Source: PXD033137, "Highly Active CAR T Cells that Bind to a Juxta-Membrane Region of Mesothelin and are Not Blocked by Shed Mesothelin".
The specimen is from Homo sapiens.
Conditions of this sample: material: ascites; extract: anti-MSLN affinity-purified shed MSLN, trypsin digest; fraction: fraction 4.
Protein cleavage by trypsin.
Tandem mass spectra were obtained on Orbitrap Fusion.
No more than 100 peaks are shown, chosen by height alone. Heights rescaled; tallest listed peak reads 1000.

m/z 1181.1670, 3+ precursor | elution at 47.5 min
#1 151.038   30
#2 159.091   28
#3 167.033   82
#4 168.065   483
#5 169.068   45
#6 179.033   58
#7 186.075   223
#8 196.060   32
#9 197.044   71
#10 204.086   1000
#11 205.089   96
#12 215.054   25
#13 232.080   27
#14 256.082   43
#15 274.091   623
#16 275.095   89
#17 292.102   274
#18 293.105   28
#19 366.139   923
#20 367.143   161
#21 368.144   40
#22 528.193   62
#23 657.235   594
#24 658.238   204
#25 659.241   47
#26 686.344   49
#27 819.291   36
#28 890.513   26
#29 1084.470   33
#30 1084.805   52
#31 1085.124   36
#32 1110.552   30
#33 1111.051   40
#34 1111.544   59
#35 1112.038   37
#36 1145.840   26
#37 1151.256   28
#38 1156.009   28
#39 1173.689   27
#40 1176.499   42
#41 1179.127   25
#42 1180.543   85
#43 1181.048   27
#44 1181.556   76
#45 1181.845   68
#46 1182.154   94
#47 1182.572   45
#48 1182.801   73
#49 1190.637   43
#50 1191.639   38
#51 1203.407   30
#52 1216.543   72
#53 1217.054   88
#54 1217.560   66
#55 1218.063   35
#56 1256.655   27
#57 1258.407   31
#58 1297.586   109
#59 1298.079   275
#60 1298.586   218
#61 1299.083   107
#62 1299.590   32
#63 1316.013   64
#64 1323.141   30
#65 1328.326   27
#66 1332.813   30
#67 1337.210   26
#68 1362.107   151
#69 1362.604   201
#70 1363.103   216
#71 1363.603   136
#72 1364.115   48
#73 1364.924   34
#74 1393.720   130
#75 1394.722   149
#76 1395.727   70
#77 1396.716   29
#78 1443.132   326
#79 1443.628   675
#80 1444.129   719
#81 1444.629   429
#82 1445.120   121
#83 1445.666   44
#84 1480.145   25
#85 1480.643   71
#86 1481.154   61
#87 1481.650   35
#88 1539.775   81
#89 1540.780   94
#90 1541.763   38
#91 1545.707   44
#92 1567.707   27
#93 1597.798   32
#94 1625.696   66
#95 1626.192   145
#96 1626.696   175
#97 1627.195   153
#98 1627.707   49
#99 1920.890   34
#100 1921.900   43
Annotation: immonium W = 159.091, HexNAc-2H2O = 168.065, HexNAc-2H2O isotope = 169.068, HexNAc-H2O = 186.075, HexNAc = 204.086, HexNAc isotope = 205.089, NeuAc-H2O = 274.091, NeuAc-H2O isotope = 275.095, NeuAc = 292.102, NeuAc isotope = 293.105, HexHexNAc = 366.139, HexHexNAc isotope = 367.143, HexHexNAc 2nd isotope = 368.144, Hex2HexNAc = 528.193, HexHexNAcNeuAc = 657.235, HexHexNAcNeuAc isotope = 658.238, HexHexNAcNeuAc 2nd isotope = 659.241, y8 = 890.513, Y0 = 1190.637, Y0 isotope = 1191.639, Y1 = 1393.720, Y1 isotope = 1394.722, Y1 2nd isotope = 1395.727, Y1+Fuc = 1539.775, Y1+Fuc isotope = 1540.780, Y4 = 1920.890, Y4 isotope = 1921.900
Putative peptide: WN(+2350.83)VTSLETLK (good)
Chemical formula: C144H233N19O82
Theoretical neutral mass: 3540.4646 Da
Matched intensity: 46%
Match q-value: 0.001
From protein: Mesothelin (MSLN, Q13421)
Taxon: Homo sapiens
Neutral mass: 3540.479 Da
Order not shown by the fragments: W1-N2, V3-K10